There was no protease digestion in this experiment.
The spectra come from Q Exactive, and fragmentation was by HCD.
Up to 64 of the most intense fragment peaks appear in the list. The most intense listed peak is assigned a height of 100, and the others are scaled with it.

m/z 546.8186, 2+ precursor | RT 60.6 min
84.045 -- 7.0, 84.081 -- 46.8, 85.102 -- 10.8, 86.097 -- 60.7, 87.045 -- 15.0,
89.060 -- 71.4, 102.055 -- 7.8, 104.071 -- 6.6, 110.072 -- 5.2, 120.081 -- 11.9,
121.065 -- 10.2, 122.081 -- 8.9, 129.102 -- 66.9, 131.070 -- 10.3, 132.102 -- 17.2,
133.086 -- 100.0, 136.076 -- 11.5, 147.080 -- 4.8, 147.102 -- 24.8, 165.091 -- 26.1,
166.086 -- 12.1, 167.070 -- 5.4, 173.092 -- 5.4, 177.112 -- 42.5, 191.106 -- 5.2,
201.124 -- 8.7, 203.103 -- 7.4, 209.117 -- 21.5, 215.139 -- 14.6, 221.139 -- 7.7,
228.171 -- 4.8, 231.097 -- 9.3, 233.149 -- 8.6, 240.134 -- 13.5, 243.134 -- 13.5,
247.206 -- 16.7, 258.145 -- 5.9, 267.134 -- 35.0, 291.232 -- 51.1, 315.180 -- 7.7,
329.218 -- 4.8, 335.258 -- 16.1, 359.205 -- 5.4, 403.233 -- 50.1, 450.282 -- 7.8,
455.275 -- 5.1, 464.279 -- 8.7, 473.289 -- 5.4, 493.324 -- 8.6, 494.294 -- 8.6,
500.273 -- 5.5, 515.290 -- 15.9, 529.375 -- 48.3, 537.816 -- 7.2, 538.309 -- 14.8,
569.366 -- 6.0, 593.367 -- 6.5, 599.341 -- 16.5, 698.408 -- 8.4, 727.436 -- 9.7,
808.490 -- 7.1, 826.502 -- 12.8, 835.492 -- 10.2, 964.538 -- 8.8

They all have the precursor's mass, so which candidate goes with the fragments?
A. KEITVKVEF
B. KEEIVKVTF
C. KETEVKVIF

Candidate B, KEEIVKVTF. b and y ions with a match: 5 for A, 12 for B and 5 for C.

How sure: high
Peak assignments: y1 (166.086); y2 (267.134); y4 (494.294); y5 (593.367); y7 (835.492); y8 (964.538); b2 (258.145); b4 (500.273); b5 (599.341); b6 (727.436); b7 (826.502); b8++ (464.279); b2-H2O (240.134); b7-H2O (808.490); b8-H2O++ (455.275); parent-H2O++ (537.816); parent-NH3++ (538.309); int KVT (329.218); Imm-E-H2O (84.045); Imm-K-NH3 (84.081); Imm-L/I (86.097); Imm-E (102.055); Imm-F (120.081)